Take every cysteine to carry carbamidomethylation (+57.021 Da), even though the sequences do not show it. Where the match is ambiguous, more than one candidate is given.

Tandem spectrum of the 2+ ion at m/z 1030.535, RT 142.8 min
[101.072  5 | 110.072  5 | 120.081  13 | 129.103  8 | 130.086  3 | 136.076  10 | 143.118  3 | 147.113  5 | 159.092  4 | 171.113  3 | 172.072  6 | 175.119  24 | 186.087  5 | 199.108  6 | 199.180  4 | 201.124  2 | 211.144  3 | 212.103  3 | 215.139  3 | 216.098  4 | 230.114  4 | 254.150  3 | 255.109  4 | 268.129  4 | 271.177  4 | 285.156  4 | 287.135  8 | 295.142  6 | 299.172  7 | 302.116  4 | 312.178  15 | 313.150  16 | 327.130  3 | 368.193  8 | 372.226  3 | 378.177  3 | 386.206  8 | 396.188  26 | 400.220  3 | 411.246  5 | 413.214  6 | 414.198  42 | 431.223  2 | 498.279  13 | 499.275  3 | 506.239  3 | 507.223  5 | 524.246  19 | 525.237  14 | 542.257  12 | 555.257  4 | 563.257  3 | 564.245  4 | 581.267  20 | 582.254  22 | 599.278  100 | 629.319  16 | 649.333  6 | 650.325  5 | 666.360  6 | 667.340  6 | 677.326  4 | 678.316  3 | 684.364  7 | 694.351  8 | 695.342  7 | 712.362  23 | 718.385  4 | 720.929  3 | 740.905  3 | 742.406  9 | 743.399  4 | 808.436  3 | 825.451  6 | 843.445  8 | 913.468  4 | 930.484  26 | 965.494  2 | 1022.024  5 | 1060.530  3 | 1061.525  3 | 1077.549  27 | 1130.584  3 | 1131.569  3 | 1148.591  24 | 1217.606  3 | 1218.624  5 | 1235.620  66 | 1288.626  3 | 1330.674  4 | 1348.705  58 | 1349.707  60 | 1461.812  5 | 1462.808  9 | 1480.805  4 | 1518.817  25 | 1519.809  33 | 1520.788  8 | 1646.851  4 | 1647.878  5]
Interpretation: [+27.9949]-LGNTQGIISAFSTIMSVHR
Chance of being right: 0.75
Not ruled out: LGNT[+27.9949]QGIISAFSTIMSVHR, 0.05
Protein: ATP synthase peripheral stalk subunit OSCP, mitochondrial (Atp5po, Q9DB20)
Position in protein: 118-136
Fragment matches under the best match: 175.119 y1+ +R; 312.178 y2+ +H; 411.246 y3+ +V; 498.279 y4+ +S; 629.319 y5+ +M; 742.406 y6+ +I; 843.445 y7+ +T; 930.484 y8+ +S; 1077.549 y9+ +F; 1148.591 y10+ +A; 1235.620 y11+ +S; 1348.705 y12+ +I; 1518.817 y14+ +GI; 199.108 b2+ +[+27.9949]-LG; 313.150 b3+ +N; 414.198 b4+ +T; 542.257 b5+ +Q; 599.278 b6+ +G; 712.362 b7+ +I; 825.451 b8+ +I; 1130.584 b11+ +SAF; 1217.606 b12+ +S; 1060.530 y9-NH3+; 1131.569 y10-NH3+; 295.142 b3-H2O+; 396.188 b4-H2O+; 524.246 b5-H2O+; 581.267 b6-H2O+; 582.254 b6-NH3+; 694.351 b7-H2O+; 695.342 b7-NH3+; 171.113 a2+; 285.156 a3+; 386.206 a4+; 684.364 a7+; 1022.024 parent-NH3++; 172.072 int. GN; 186.087 int. QG; 201.124 int. IS; 212.103 int. TQ-H2O; 215.139 int. TI; 216.098 int. NT; 230.114 int. TQ; 287.135 int. TQG; 299.172 int. QGI; 400.220 int. TQGI; 101.072 imm Q; 110.072 imm H; 120.081 imm F; 1061.525 y9-NH3+ iso1; 1349.707 y12+ iso1; 1519.809 y14+ iso1

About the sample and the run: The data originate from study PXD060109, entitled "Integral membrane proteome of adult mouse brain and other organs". Sample: Mus musculus. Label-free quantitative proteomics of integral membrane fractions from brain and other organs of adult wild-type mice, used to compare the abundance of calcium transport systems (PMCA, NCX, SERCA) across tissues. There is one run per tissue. Protease for the digest: trypsin.